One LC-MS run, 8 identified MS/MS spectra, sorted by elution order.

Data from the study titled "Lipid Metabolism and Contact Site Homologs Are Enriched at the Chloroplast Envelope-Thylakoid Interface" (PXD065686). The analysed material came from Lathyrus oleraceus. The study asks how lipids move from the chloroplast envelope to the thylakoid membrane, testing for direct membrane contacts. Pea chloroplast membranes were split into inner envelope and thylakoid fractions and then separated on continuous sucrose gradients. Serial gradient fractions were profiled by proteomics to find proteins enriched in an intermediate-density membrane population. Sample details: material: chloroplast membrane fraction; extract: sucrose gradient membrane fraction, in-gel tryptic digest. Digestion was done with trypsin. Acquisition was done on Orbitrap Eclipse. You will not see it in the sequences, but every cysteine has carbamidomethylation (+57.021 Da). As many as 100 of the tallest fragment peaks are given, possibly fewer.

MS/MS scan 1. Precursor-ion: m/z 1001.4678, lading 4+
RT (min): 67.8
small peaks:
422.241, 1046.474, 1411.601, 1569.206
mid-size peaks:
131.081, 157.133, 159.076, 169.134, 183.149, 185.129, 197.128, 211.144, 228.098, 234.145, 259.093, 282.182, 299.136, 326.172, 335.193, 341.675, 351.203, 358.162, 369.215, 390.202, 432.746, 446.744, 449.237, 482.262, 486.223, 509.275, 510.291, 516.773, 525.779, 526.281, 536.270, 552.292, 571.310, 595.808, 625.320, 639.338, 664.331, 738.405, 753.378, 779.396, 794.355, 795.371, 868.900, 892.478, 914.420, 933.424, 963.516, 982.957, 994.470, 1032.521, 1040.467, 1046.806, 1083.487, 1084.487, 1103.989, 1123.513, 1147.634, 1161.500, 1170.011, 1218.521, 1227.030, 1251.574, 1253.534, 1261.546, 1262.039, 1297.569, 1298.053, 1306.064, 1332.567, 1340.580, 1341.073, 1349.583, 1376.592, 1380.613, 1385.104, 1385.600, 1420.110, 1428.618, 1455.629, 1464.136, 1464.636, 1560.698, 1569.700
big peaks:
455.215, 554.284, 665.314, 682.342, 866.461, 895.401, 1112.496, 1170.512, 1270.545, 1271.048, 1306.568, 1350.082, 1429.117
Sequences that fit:
- ALPVEEVQPLASASASNDGSDVENNKEQEVTEESNTSK (confidence 0.99)
Chemical formula: C163H264N46O71
Observed mass: 4001.842 Da
Annotation: 131.081 = internal AS-CO, 157.133 = a2, 159.076 = internal AS, 169.134 = internal PV-CO, 183.149 = internal LP-CO, 185.129 = b2, 197.128 = internal PV, 211.144 = internal LP, 234.145 = y2, 259.093 = internal EE, 282.182 = b3, 326.172 = internal PVE, 335.193 = y3, 358.162 = internal VEE, 369.215 = internal PLAS, 449.237 = y4, 455.215 = internal PVEE, 486.223 = internal EEVQ, 510.291 = b5, 536.270 = y5, 554.284 = internal PVEEV, 639.338 = b6, 665.314 = y6, 682.342 = internal PVEEVQ, 738.405 = b7, 794.355 = y7, 866.461 = b8, 868.900 = y15(2+), 895.401 = y8, 933.424 = y16(2+), 963.516 = b9, 982.957 = y17(2+), 994.470 = y9, 1040.467 = y18(2+), 1046.474 = y30(3+), 1103.989 = y20-NH3(2+), 1112.496 = y20(2+), 1123.513 = y10, 1147.634 = b11, 1161.500 = y21-NH3(2+), 1170.011 = y21(2+), 1170.512 = y21(2+) 13C, 1218.521 = y22-NH3(2+), 1227.030 = y22(2+), 1251.574 = y11, 1261.546 = y23-H2O(2+), 1262.039 = y23-NH3(2+), 1270.545 = y23(2+), 1271.048 = y23(2+) 13C, 1306.064 = y24(2+), 1306.568 = y24(2+) 13C, 1340.580 = y25-H2O(2+), 1341.073 = y25-NH3(2+), 1349.583 = y25(2+), 1350.082 = y25(2+) 13C, 1376.592 = y26-NH3(2+), 1380.613 = y12, 1385.104 = y26(2+), 1385.600 = y26(2+) 13C, 1420.110 = y27-NH3(2+), 1428.618 = y27(2+), 1429.117 = y27(2+) 13C, 1455.629 = y28-NH3(2+), 1464.136 = y28(2+), 1464.636 = y28(2+) 13C, 1560.698 = y30-NH3(2+), 1569.206 = y30(2+), 1569.700 = y30(2+) 13C

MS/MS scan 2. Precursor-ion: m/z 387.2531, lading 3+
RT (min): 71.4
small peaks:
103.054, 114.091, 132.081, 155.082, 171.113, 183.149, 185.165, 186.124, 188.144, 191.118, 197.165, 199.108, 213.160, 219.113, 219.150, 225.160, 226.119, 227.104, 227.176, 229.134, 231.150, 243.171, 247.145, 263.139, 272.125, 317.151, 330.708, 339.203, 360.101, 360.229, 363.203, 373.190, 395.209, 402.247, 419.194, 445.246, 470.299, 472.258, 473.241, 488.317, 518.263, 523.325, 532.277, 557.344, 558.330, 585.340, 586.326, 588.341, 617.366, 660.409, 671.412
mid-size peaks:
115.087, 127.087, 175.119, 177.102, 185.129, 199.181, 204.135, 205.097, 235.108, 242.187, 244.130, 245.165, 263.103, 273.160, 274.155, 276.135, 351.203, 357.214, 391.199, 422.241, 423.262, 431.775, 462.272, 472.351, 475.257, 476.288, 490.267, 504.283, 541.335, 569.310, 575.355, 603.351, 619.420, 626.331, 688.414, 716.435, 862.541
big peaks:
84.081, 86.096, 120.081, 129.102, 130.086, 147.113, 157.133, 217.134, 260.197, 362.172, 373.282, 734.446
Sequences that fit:
- AIIKDFVILK (confidence 0.99)
Chemical formula: C57H98N12O13
Observed mass: 1158.737 Da
Annotation: 84.081 = imm(K-NH3), 86.096 = imm(L/I), 120.081 = imm(F), 129.102 = y1-H2O, 130.086 = y1-NH3, 147.113 = y1, 157.133 = a2, 185.129 = b2, 185.165 = internal VI-CO, 199.181 = internal II-CO, 213.160 = internal VI, 219.150 = internal FV-CO, 227.176 = internal II, 235.108 = internal DF-CO, 242.187 = y2-H2O, 243.171 = y2-NH3, 244.130 = internal KD, 247.145 = internal FV, 260.197 = y2, 263.103 = internal DF, 357.214 = internal IKD, 360.229 = internal FVI, 362.172 = internal DFV, 373.282 = y3, 391.199 = internal KDF, 423.262 = y7-NH3(2+), 431.775 = y7(2+), 470.299 = internal IIKD, 472.351 = y4, 475.257 = internal DFVI, 488.317 = y8(2+), 490.267 = internal KDFV, 504.283 = internal IKDF, 523.325 = b5-H2O, 541.335 = b5, 619.420 = y5, 716.435 = y6-H2O, 734.446 = y6, 862.541 = y7

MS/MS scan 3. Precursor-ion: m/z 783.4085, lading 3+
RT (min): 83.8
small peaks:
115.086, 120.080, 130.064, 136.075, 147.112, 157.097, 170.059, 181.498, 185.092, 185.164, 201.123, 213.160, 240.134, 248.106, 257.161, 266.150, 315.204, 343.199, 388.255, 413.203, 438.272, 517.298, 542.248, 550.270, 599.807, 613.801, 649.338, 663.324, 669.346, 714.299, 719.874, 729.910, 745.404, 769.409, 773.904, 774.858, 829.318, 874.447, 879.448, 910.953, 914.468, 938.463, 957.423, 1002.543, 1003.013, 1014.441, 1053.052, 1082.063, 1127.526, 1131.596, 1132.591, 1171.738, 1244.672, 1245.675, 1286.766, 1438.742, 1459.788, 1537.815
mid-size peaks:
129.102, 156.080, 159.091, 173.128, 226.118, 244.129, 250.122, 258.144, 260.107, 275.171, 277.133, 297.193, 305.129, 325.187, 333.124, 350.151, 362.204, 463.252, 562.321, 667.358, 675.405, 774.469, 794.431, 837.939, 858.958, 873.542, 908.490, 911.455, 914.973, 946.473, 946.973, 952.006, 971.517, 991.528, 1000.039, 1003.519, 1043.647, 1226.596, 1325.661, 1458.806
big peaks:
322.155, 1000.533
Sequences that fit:
- WYPSVEEGNDKGIVVLVTSQK (confidence 0.99)
Chemical formula: C106H166N26O34
Observed mass: 2347.204 Da
Annotation: 129.102 = y1-H2O, 136.075 = imm(Y), 147.112 = y1, 159.091 = imm(W), 257.161 = y2-H2O, 258.144 = y2-NH3, 275.171 = y2, 322.155 = a2, 350.151 = b2, 362.204 = y3, 413.203 = internal PSVE, 463.252 = y4, 542.248 = internal PSVEE, 562.321 = y5, 675.405 = y6, 774.469 = y7, 873.542 = y8, 991.528 = y19-NH3(2+), 1000.039 = y19(2+), 1043.647 = y10, 1171.738 = y11, 1286.766 = y12
Likely also present: AATVLAM[Oxidation]QSDVLEKEVEEIQK/3 at m/z 783.07, with 244.129 = b3, 343.199 = b4, 388.255 = y3, 517.298 = y4, 745.404 = y6, 874.447 = y7, 1002.543 = y8, 1131.596 = y9, 1244.672 = y10

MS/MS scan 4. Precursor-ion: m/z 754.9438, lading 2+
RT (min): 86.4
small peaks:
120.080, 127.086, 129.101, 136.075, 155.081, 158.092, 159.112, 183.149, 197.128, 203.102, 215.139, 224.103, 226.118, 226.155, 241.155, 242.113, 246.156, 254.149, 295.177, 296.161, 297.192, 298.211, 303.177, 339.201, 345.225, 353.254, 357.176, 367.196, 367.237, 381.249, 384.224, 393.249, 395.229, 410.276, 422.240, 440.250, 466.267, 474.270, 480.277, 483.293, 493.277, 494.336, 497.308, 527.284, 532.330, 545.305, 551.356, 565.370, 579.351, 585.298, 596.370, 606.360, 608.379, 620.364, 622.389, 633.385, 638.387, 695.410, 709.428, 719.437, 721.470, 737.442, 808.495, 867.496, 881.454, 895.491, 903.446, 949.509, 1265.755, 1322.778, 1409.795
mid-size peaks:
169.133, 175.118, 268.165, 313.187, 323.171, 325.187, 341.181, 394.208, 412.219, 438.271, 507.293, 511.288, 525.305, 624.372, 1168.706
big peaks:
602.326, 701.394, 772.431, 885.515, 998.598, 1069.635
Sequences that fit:
- VSGPVAIIAVGAEVAR (confidence 0.99)
Chemical formula: C67H117N19O20
Observed mass: 1507.873 Da
Annotation: 127.086 = internal GP-CO, 155.081 = internal GP, 158.092 = y1-NH3, 159.112 = a2, 169.133 = internal PV-CO, 175.118 = y1, 197.128 = internal PV, 224.103 = internal SGP-H2O, 226.118 = b3-H2O, 242.113 = internal SGP, 246.156 = y2, 254.149 = internal GPV, 268.165 = internal PVA, 298.211 = internal AII, 313.187 = a4, 323.171 = b4-H2O, 325.187 = internal GPVA, 341.181 = b4, 345.225 = y3, 357.176 = internal VGAE, 381.249 = internal PVAI, 422.240 = b5-H2O, 440.250 = b5, 474.270 = y4, 483.293 = a6, 493.277 = b6-H2O, 494.336 = internal PVAII, 511.288 = b6, 545.305 = y5, 565.370 = internal PVAIIA, 585.298 = y6-NH3, 602.326 = y6, 606.360 = b7-H2O, 624.372 = b7, 633.385 = y13(2+), 701.394 = y7, 772.431 = y8, 808.495 = b9, 867.496 = y9-H2O, 885.515 = y9, 998.598 = y10, 1069.635 = y11, 1168.706 = y12, 1265.755 = y13, 1322.778 = y14

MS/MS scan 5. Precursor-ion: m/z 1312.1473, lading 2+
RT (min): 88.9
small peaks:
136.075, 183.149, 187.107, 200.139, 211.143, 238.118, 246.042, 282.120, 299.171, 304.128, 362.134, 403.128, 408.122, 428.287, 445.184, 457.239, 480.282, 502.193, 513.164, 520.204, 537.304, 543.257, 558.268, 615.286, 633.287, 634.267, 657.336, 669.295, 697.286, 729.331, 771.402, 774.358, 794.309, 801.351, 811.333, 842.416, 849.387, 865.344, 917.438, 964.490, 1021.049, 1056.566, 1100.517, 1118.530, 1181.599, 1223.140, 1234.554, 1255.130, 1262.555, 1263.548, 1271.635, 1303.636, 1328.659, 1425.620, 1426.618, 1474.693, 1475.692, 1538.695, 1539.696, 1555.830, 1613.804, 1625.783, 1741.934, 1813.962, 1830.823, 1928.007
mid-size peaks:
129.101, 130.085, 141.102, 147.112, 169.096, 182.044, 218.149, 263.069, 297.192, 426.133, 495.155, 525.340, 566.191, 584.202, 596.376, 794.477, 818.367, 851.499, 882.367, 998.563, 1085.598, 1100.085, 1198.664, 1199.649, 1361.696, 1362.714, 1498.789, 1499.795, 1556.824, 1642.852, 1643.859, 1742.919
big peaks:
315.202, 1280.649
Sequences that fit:
- DM[Oxidation]YSALNAVSGHYISFGPTAPIPAK (confidence 0.99)
Chemical formula: C119H179N29O36S
Observed mass: 2622.280 Da
Annotation: 129.101 = y1-H2O, 130.085 = y1-NH3, 136.075 = imm(Y), 141.102 = internal AP-CO, 147.112 = y1, 169.096 = internal AP, 183.149 = internal PI-CO, 187.107 = internal VS, 200.139 = y2-H2O, 211.143 = internal PI, 218.149 = y2, 263.069 = b2, 282.120 = internal SGH, 297.192 = y3-H2O, 299.171 = internal ALN, 315.202 = y3, 362.134 = b3-CH4SO, 408.122 = b3-H2O, 426.133 = b3, 428.287 = y4, 445.184 = internal SGHY, 480.282 = internal PTAPI, 495.155 = b4-H2O, 513.164 = b4, 520.204 = b5-CH4SO, 525.340 = y5, 566.191 = b5-H2O, 584.202 = b5, 596.376 = y6, 633.287 = b6-CH4SO, 669.295 = a6, 697.286 = b6, 794.309 = b7-NH3, 794.477 = y8, 811.333 = b7, 818.367 = b8-CH4SO, 851.499 = y9, 865.344 = b8-NH3, 882.367 = b8, 917.438 = b9-CH4SO, 998.563 = y10, 1085.598 = y11, 1234.554 = a12, 1262.555 = b12, 1263.548 = b12 13C, 1303.636 = precursor-NH3(2+), 1425.620 = b13, 1426.618 = b13 13C, 1474.693 = b14-CH4SO, 1475.692 = b14-CH4SO 13C, 1538.695 = b14, 1539.696 = b14 13C, 1555.830 = y15, 1556.824 = y15 13C, 1642.852 = y16, 1643.859 = y16 13C, 1741.934 = y17

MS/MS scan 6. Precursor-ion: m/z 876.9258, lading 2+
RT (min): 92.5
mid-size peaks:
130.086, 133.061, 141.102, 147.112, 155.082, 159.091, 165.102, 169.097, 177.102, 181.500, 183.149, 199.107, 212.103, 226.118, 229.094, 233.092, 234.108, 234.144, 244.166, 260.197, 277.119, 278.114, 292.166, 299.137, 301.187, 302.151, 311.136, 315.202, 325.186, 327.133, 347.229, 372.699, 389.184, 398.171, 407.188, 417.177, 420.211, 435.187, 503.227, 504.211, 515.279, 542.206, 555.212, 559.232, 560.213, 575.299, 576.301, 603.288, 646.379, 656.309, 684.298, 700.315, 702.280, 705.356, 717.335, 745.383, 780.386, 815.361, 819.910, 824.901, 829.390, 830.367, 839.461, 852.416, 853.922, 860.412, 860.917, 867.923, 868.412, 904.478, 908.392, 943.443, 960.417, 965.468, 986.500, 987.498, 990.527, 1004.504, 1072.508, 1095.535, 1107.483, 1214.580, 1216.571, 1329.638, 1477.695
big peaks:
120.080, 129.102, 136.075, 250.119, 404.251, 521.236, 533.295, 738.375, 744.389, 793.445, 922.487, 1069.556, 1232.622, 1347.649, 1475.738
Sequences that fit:
- NYKDYFEFIEGSLK (confidence 0.99)
Chemical formula: C83H117N17O25
Observed mass: 1751.837 Da
Annotation: 120.080 = imm(F), 129.102 = y1-H2O, 130.086 = y1-NH3, 136.075 = imm(Y), 147.112 = y1, 250.119 = a2, 260.197 = y2, 277.119 = internal FE, 278.114 = b2, 292.166 = internal YK, 347.229 = y3, 389.184 = b3-NH3, 404.251 = y4, 503.227 = b4-H2O, 504.211 = b4-NH3, 515.279 = y5-H2O, 521.236 = b4, 533.295 = y5, 555.212 = internal DYFE, 646.379 = y6, 656.309 = a5, 684.298 = b5, 738.375 = y12(2+), 793.445 = y7, 819.910 = y13(2+), 867.923 = precursor-H2O(2+), 868.412 = precursor-NH3(2+), 904.478 = y8-H2O, 922.487 = y8, 960.417 = b7, 1069.556 = y9, 1107.483 = b8, 1232.622 = y10, 1329.638 = y11-H2O, 1347.649 = y11, 1475.738 = y12

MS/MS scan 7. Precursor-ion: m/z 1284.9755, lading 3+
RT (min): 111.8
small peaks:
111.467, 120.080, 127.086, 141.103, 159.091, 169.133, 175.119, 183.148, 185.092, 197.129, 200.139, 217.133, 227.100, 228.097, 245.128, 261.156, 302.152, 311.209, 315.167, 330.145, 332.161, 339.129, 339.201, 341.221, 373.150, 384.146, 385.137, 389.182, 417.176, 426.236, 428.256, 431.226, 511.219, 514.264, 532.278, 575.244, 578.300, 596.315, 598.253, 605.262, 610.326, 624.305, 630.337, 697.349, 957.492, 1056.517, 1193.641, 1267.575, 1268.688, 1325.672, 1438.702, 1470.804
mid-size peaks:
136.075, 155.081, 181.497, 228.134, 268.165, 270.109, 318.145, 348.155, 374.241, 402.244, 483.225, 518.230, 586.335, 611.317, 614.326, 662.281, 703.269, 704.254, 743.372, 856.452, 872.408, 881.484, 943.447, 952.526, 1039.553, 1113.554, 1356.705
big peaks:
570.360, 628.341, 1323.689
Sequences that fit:
- KGEWLPGLASPGYLTGSLPGDNGFDPLGLAEDPENLR (confidence 0.90)
Chemical formula: C173H262N44O56
Observed mass: 3851.905 Da
Annotation: 120.080 = imm(F), 127.086 = internal PG-CO, 136.075 = imm(Y), 155.081 = internal PG, 159.091 = imm(W), 175.119 = y1, 185.092 = internal SP, 200.139 = internal NL-CO, 227.100 = internal PE, 228.134 = internal NL, 268.165 = internal LPG, 270.109 = internal PGD, 315.167 = b3, 318.145 = internal PGY, 339.201 = internal PGLA, 373.150 = internal GEW, 402.244 = y3, 417.176 = internal GFDP, 426.236 = internal PGLAS, 431.226 = internal PGYL, 514.264 = y4-NH3, 532.278 = internal PGYLT, 586.335 = a5, 596.315 = b5-H2O, 610.326 = y5-H2O, 611.317 = y5-NH3, 614.326 = b5, 628.341 = y5, 743.372 = y6, 872.408 = y7, 881.484 = b8, 943.447 = y8, 952.526 = b9, 1039.553 = b10, 1056.517 = y9, 1113.554 = y10, 1193.641 = b12, 1323.689 = y12, 1356.705 = b13, 1438.702 = y13

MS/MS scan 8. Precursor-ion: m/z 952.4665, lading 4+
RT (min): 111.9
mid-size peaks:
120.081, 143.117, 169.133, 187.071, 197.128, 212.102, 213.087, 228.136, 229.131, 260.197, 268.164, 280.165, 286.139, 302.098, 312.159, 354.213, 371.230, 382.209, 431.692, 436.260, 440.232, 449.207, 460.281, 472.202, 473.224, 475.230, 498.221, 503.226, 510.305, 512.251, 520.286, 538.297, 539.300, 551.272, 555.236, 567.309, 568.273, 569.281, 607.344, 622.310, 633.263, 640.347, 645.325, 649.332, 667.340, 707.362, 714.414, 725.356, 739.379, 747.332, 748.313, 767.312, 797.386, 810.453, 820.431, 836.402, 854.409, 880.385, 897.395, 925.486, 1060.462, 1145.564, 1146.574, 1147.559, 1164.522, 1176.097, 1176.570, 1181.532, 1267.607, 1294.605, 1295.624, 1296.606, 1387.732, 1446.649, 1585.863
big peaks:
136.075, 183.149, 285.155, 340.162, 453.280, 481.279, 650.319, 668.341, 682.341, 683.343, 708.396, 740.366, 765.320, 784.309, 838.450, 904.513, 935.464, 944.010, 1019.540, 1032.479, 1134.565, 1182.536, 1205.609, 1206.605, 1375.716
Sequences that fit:
- INGLPDVGEGNDLYPGGQYFDPLGLADDPVTFAELK (confidence 0.85)
Chemical formula: C173H256N40O57
Observed mass: 3805.837 Da
Annotation: 120.081 = imm(F), 136.075 = imm(Y), 212.102 = internal PGG, 228.136 = b2, 260.197 = y2, 268.164 = internal GLP, 285.155 = b3, 286.139 = internal VGE, 302.098 = internal ADD, 340.162 = internal PGGQ, 371.230 = y3-H2O, 382.209 = internal NGLP, 460.281 = y4, 498.221 = internal PDVGE, 503.226 = internal PGGQY, 607.344 = y5, 645.325 = internal PVTFAE, 708.396 = y6, 904.513 = y8, 935.464 = b10-NH3, 1019.540 = y9, 1134.565 = y10, 1164.522 = b12-NH3, 1181.532 = b12, 1205.609 = y11, 1206.605 = y11 13C, 1294.605 = b13, 1375.716 = y13, 1585.863 = y15